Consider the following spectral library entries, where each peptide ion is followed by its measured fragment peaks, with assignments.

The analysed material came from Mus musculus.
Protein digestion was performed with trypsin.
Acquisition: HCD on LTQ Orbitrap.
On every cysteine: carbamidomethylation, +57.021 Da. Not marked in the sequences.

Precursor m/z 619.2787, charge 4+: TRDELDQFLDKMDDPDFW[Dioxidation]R
120.08 763 imm(F)
129.10 329
136.08 160
152.06 248
175.12 159 y1
178.28 641
213.09 73 internal-DP
213.12 110
226.12 163
233.16 417 internal-FL-CO
244.09 67 internal-DQ
244.13 157 internal-DK
261.16 292 internal-FL
373.18 72 b3
376.16 161 y2-NH3
376.67 207 y5 2+
393.19 115 y2
474.23 119 a4
490.20 141 internal-DKMD
502.23 537 b4
540.26 630 y3
605.22 60
615.31 314 b5
655.28 504 y4
718.31 56
730.33 764 b6
733.44 176
735.32 169 y11 2+
747.36 72
752.34 999 y5
858.39 390 b7
861.88 111 b14 2+
862.38 157 b14 2+ isotope
864.49 261
867.36 131 y6
977.57 293
982.39 184 y7
1005.47 89 b8
1113.44 245 y8
1233.58 178 b10
Confidence: 0.90

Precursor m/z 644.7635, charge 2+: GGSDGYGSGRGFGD
115.05 58 b2
120.08 30 imm(F)
136.08 149 imm(Y)
145.06 35 internal-GS
157.06 39
174.09 30 a3
184.07 55 b3-H2O
191.07 43 y2
193.10 58 internal-GY-CO
202.08 73 b3
203.07 56 internal-SD
205.10 33 internal-GF
221.09 30 internal-GY
233.09 61
242.08 47 internal-GSD-H2O
246.13 32
260.09 61 internal-GSD
271.10 29
299.10 121 b4-H2O
317.11 61 b4
320.12 32 y3-H2O
356.12 59 b5-H2O
358.18 34 internal-GSGR
374.13 29 b5
377.15 42 y4-H2O
435.15 54
473.18 35
491.19 73
509.20 44
519.18 45 b6-H2O
608.28 142 y6
619.30 30
637.31 35
695.31 187 y7
734.32 71 y8-H2O
735.31 31
752.33 999 y8
915.39 261 y9
972.42 362 y10
1087.44 100 y11
Confidence: 0.99